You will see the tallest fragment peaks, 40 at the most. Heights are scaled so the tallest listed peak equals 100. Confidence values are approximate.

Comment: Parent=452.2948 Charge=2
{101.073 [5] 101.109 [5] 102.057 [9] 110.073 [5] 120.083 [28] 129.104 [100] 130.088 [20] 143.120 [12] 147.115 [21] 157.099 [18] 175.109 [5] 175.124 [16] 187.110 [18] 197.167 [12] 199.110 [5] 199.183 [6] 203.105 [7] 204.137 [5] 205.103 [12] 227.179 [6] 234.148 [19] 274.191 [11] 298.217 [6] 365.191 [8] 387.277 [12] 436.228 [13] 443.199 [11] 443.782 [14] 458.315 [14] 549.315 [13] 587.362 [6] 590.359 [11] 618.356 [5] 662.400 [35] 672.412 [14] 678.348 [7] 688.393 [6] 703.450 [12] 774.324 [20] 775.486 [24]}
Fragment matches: y1 +K (147.115) | y2 +S (234.148) | y3 +M (365.191) | y4 +A (436.228) | y5 +L (549.315) | y6 +L (662.400) | y7 +L (775.486) | y1-H2O (129.104) | y1-NH3 (130.088) | a1 (101.109) | precursor-NH3²⁺ (443.782) | int. LLA (298.217)
Ranked matches:
* KLLLAMSK (prob. 99%)
Precursor mass error: +14.1 ppm | Matched intensity: 48% | Bond coverage: 7 of 7 | Residues the ladder does not order: none

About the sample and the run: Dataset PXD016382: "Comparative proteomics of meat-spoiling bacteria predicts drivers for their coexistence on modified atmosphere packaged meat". Experimental condition: material: bacterial cells; medium: meat simulation medium; time: exponential growth phase. The digesting enzyme was trypsin. Data were collected with HCD fragmentation on Q Exactive HF-X.